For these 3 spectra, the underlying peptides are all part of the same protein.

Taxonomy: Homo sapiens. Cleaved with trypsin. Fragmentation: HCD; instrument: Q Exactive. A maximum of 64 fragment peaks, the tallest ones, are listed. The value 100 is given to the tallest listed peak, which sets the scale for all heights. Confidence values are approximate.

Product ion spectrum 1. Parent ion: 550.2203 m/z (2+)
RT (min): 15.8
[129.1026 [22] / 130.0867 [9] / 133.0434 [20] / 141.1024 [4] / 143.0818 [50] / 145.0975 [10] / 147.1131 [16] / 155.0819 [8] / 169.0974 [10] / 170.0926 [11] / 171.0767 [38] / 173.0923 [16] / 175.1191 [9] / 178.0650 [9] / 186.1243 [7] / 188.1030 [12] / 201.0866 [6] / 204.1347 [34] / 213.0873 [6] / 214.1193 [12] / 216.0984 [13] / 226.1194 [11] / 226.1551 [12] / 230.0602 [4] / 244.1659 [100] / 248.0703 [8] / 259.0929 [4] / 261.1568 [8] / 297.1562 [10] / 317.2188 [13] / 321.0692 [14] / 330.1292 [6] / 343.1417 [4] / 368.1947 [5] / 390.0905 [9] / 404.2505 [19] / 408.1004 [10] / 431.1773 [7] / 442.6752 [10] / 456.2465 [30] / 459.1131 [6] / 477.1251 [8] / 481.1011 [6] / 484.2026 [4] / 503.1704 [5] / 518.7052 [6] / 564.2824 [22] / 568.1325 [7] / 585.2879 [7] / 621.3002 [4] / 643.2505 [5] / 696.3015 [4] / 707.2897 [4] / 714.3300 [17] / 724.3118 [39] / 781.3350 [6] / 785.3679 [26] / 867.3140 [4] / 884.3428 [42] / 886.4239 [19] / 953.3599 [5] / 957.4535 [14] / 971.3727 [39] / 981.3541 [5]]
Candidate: [Carbamidomethyl]-ASC[Carbamidomethyl]C[Carbamidomethyl]C[Carbamidomethyl]SLGK
Match confidence: 85%
Labelled peaks: 147.11 (y1), 204.13 (y2), 317.22 (y3), 404.25 (y4), 564.28 (y5), 724.31 (y6), 884.34 (y7), 442.68 (y7(2+)), 971.37 (y8), 216.10 (b2), 129.10 (y1-18), 130.09 (y1-17), 186.12 (y2-18), 707.29 (y6-17), 867.31 (y7-17), 953.36 (y8-18), 188.10 (a2), 390.09 (internal SC[Carbamidomethyl]C[Carbamidomethyl]-18), 408.10 (internal SC[Carbamidomethyl]C[Carbamidomethyl]), 481.10 (internal C[Carbamidomethyl]C[Carbamidomethyl]C[Carbamidomethyl]), 568.13 (internal SC[Carbamidomethyl]C[Carbamidomethyl]C[Carbamidomethyl]), 133.04 (immonium C(cam))

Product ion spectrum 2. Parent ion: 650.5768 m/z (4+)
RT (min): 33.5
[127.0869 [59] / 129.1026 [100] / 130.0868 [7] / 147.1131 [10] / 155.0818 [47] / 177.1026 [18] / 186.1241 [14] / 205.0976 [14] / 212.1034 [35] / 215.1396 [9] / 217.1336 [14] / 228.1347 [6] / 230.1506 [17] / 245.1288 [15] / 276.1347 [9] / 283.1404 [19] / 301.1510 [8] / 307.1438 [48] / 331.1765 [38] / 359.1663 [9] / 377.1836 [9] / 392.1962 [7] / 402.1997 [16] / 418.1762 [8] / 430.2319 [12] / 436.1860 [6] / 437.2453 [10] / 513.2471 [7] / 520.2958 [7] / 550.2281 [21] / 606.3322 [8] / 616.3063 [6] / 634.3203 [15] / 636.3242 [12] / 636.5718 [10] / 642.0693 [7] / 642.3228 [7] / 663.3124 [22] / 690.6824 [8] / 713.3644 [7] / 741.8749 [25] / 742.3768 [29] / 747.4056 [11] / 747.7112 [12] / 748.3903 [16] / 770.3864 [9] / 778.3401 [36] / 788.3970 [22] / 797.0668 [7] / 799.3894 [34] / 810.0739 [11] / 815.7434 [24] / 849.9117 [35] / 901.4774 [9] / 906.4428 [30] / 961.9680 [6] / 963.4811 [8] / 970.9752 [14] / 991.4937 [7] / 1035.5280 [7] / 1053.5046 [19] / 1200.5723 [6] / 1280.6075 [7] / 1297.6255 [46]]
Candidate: GPGFATKEITN[Deamidated]GKPFFKDINEC[Carbamidomethyl]K
Match confidence: 98%
Labelled peaks: 147.11 (y1), 307.14 (y2), 436.19 (y3), 550.23 (y4), 663.31 (y5), 778.34 (y6), 906.44 (y7), 1053.50 (y8), 1200.57 (y9), 1297.63 (y10), 713.36 (y11(2+)), 741.87 (y12(2+)), 799.39 (y13(2+)), 849.91 (y14(2+)), 970.98 (y16(2+)), 747.71 (y19(3+)), 815.74 (y21(3+)), 636.32 (y22(4+)), 155.08 (b2), 212.10 (b3), 788.40 (b8), 901.48 (b9), 129.10 (y1-18), 130.09 (y1-17), 418.18 (y3-18), 1280.61 (y10-17), 961.97 (y16-18(2+)), 513.25 (b6-18), 642.32 (b7-17), 770.39 (b8-18), 127.09 (a2), 177.10 (internal GF-28), 186.12 (internal GK), 205.10 (internal GF), 215.14 (internal IT), 217.13 (internal PF-28), 228.13 (internal IN), 230.15 (internal TK), 245.13 (internal PF), 276.13 (internal GFA), 301.15 (internal N[Deamidated]GK), 377.18 (internal GFAT), 392.20 (internal PFF), 402.20 (internal TN[Deamidated]GK), 430.23 (internal ATKE), 520.30 (internal KPFF), 636.57 (y22(4+) iso1), 742.38 (y12(2+) iso1)

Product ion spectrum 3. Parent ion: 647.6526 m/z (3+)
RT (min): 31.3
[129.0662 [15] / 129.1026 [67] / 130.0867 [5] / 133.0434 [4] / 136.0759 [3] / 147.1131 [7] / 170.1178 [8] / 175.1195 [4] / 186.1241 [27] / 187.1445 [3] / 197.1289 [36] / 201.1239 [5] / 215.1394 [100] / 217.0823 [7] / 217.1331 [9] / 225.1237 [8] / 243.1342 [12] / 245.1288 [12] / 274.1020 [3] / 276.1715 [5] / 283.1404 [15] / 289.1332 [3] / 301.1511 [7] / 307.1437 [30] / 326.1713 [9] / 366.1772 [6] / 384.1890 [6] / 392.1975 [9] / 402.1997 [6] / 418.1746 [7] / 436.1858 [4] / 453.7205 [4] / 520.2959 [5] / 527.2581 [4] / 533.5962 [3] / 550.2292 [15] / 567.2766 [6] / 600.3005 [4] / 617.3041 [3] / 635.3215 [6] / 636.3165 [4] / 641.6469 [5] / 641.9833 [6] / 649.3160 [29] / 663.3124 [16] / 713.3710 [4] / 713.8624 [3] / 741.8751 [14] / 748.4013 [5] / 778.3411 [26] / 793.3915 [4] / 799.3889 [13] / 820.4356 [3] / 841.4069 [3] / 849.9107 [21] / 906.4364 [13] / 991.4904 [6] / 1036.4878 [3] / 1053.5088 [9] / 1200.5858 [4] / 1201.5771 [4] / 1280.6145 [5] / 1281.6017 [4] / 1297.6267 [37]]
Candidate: EITN[Deamidated]GKPFFKDINEC[Carbamidomethyl]K
Match confidence: 99%
Labelled peaks: 147.11 (y1), 307.14 (y2), 436.19 (y3), 550.23 (y4), 663.31 (y5), 778.34 (y6), 906.44 (y7), 453.72 (y7(2+)), 1053.51 (y8), 527.26 (y8(2+)), 1297.63 (y10), 649.32 (y10(2+)), 713.37 (y11(2+)), 741.88 (y12(2+)), 799.39 (y13(2+)), 849.91 (y14(2+)), 243.13 (b2), 129.10 (y1-18), 130.09 (y1-17), 289.13 (y2-18), 418.17 (y3-18), 1036.49 (y8-17), 841.41 (y14-17(2+)), 225.12 (b2-18), 326.17 (b3-18), 215.14 (a2), 641.65 (precursor-18(3+)), 641.98 (precursor-17(3+)), 186.12 (internal GK), 217.08 (internal TN[Deamidated]), 217.13 (internal PF-28), 245.13 (internal PF), 274.10 (internal TN[Deamidated]G), 276.17 (internal FK), 301.15 (internal N[Deamidated]GK), 392.20 (internal PFF), 402.20 (internal TN[Deamidated]GK), 520.30 (internal KPFF), 635.32 (internal PFFKD), 748.40 (internal PFFKDI), 133.04 (immonium C(cam))

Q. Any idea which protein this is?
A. Fibrillin-1 (FBN1, P35555).